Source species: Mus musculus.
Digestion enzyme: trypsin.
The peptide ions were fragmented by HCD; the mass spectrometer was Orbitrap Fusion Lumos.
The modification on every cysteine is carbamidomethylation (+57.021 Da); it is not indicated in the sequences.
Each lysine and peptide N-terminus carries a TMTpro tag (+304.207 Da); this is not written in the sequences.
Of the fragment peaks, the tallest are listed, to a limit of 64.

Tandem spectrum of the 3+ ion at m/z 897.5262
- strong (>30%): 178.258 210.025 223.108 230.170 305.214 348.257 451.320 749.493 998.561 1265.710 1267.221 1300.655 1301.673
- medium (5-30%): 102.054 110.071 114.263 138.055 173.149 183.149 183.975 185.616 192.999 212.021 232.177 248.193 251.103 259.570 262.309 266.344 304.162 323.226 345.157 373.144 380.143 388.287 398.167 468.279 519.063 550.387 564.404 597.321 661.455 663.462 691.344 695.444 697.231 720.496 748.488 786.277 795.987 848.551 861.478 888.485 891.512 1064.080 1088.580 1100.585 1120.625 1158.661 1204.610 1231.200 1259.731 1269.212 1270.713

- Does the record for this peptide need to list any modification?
  None to report.

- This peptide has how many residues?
  Residue count: 11.

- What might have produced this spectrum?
  YEKEKFEEMIK (prob. 0.99)

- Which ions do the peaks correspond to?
  451.320 -> y(1), 305.214 -> cleaved tag, 998.561 -> b(8)++, 1064.080 -> b(9)++, 695.444 -> y(3), 1120.625 -> b(10)++, 597.321 -> b(2), 795.987 -> b(5)++, 1158.661 -> b(4), 468.279 -> b(1), 891.512 -> prec-H2O+++, 564.404 -> y(2), 1100.585 -> y(6), 102.054 -> immonium E

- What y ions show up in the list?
  y1, y2, y3 and y6.

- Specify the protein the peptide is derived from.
  T-complex protein 1 subunit epsilon (Cct5, P80316), residues 280 to 290.

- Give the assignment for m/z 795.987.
  The peak at m/z 795.987 is assigned to b(5)++, which represents the first 5 residues (YEKEK), charge 2+.